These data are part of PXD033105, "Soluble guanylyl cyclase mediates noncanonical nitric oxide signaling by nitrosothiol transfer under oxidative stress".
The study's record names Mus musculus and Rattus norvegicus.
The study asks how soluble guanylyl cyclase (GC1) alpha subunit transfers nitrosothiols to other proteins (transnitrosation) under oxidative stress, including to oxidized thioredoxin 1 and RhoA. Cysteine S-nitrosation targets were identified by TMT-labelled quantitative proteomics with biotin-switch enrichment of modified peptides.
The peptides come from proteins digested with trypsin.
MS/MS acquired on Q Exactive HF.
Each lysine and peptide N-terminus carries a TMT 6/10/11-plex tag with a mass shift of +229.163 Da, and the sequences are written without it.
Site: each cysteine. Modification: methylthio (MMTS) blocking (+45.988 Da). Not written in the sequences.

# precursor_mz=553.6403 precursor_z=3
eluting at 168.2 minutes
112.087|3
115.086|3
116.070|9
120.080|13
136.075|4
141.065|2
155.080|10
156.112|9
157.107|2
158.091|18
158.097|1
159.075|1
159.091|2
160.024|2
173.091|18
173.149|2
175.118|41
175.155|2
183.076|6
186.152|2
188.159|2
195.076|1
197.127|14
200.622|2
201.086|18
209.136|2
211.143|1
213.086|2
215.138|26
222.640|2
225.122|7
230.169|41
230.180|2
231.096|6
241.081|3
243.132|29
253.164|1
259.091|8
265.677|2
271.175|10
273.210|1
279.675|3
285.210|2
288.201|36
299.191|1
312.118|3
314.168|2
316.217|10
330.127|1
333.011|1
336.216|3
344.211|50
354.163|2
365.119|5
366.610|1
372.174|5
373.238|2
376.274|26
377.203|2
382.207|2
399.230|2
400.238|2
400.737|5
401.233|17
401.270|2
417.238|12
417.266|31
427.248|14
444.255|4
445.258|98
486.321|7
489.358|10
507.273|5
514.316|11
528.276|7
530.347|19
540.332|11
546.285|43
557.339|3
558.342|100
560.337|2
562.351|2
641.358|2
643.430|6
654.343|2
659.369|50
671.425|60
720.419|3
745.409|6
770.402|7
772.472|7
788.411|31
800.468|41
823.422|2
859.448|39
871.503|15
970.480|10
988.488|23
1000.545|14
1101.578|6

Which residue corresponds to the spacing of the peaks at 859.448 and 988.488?
Subtraction gives 129.040, which matches the residue mass of glutamine (Q) with deamidation (129.043).

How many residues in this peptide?
Residue count: 12.

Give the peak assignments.
558.342 is b3, 445.258 is b2, 671.425 is b4, 344.211 is b1, 659.369 is y5, 546.285 is y4, 175.118 is y1, 230.169 is tag ion, 800.468 is b5, 859.448 is y7, 288.201 is y2, 417.266 is a2, 788.411 is y6, 243.132 is int. LQ[Deamidated], 215.138 is int. TL, 988.488 is y8, 530.347 is a3, 158.091 is y1-NH3, 201.086 is int. Q[Deamidated]A, 173.091 is int. Q[Deamidated]A-CO, 871.503 is b6, 1000.545 is b7, 427.248 is b2-H2O, 197.127 is int. TL-H2O, 540.332 is b3-H2O, 316.217 is a1, 271.175 is y2-NH3, 970.480 is y8-H2O, 259.091 is int. EE, 770.402 is y6-H2O, 528.276 is y4-H2O, 772.472 is a5, 643.430 is a4, 1101.578 is y9, 231.096 is int. EE-CO, 372.174 is int. ELE, 241.081 is int. EE-H2O, 312.118 is int. Q[Deamidated]AE-H2O, 112.087 is Imm-R-NH3, 314.168 is int. LQ[Deamidated]A, 641.358 is y5-H2O, 354.163 is int. ELE-H2O, 399.230 is y3-H2O, 157.107 is y1-H2O, 330.127 is int. Q[Deamidated]AE

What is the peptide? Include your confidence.
NTLLQ[Deamidated]AELEELR, probability 99%

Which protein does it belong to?
Myosin-6 (Myh6, P02563, Rattus norvegicus), residues 1679 to 1690 (other genes whose proteins hold it: 1).

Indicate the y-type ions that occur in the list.
y1, y2, y4, y5, y6, y7, y8 and y9.

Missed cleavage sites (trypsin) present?
No missed cleavages.